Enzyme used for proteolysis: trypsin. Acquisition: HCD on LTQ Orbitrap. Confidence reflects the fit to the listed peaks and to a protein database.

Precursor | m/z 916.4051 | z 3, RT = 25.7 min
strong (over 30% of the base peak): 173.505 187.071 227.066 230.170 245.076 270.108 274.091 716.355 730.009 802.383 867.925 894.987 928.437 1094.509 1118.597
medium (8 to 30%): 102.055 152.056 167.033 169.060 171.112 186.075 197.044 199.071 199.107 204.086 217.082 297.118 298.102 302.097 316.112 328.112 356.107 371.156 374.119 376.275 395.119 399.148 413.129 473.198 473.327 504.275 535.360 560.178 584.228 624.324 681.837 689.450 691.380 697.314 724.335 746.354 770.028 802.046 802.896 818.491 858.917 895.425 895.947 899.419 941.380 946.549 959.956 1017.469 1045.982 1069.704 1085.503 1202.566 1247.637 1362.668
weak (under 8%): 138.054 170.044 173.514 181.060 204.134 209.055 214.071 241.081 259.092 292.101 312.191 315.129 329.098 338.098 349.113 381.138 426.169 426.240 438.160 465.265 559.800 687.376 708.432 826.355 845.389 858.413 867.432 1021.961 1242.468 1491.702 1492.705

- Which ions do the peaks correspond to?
  102.06 (a1), 217.08 (a2), 227.07 (b2-H2O), 230.17 (whole tag), 245.08 (b2), 297.12 (int. EGQ-H2O), 298.10 (int. EGE-H2O), 302.10 (int. DEG), 315.13 (int. EGQ), 316.11 (int. EGE), 356.11 (b3-H2O), 374.12 (b3), 399.15 (int. EPGD), 413.13 (b4-H2O), 559.80 (y8++), 560.18 (b5), 584.23 (int. PGDEGQ), 624.32 (y9++), 681.84 (y10++), 746.35 (y11++), 802.90 (y12++), 858.41 (y13-NH3++), 895.43 (y14++), 959.96 (y15++), 1017.47 (y16++), 1045.98 (y17++), 1085.50 (y18-H2O++), 1094.51 (y18++), 1118.60 (y8), 1247.64 (y9), 1362.67 (y10), 1491.70 (y11), 1492.71 (y11 iso1)

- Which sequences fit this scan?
  EDEGEPGDEGQLEDEGSQEK(tmt)QGR, probability 99%

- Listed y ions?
  y8, y9, y10, y11, y12, y14, y15, y16, y17 and y18.